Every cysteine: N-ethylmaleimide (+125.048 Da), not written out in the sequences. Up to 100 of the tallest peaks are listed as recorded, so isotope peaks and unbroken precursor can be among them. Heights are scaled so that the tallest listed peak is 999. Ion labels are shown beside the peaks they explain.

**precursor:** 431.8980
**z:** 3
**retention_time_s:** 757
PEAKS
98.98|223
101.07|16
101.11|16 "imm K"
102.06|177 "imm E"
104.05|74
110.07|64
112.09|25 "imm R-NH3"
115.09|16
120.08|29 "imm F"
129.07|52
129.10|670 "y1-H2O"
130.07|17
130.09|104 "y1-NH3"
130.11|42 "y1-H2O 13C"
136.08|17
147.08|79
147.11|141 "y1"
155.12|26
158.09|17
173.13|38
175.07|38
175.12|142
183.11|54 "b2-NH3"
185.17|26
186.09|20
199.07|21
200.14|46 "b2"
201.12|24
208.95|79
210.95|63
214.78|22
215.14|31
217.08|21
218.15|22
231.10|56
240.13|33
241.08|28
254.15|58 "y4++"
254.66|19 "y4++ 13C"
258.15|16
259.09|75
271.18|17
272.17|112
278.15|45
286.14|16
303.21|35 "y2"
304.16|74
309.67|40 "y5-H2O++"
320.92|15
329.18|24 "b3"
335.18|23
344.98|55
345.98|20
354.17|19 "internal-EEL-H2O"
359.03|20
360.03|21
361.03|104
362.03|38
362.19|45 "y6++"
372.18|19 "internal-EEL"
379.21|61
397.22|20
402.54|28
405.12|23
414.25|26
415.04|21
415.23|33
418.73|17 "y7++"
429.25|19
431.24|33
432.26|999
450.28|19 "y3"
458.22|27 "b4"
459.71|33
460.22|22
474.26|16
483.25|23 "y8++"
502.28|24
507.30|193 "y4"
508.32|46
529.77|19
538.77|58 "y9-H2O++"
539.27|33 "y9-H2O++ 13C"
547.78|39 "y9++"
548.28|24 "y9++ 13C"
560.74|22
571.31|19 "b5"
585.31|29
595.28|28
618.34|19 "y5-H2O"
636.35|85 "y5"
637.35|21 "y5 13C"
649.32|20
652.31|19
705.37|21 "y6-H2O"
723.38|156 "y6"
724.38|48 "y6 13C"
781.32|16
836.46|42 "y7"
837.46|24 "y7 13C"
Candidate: AKEELSEGFRK (confidence 0.99)
Elemental formula: C56H92N16O19 | Calculated monoisotopic mass: 1292.6725 Da | Explained intensity: 41% | Cleavages seen: 9 of 10 | From protein: Trimeric intracellular cation channel type A (Tmem38a, A6ZIQ8) | Protein positions: 280-290 | Organism: Rattus norvegicus | Observed mass: 1292.672 Da

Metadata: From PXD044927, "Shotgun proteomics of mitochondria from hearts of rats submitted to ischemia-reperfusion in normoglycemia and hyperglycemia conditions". Source organism: Rattus norvegicus. Recorded for this sample: material: cardiac mitochondria; treatment: ex vivo ischemia-reperfusion; medium: hyperglycemic Krebs-Henseleit buffer. Protease for the digest: trypsin. Instrument of acquisition: Q Exactive HF.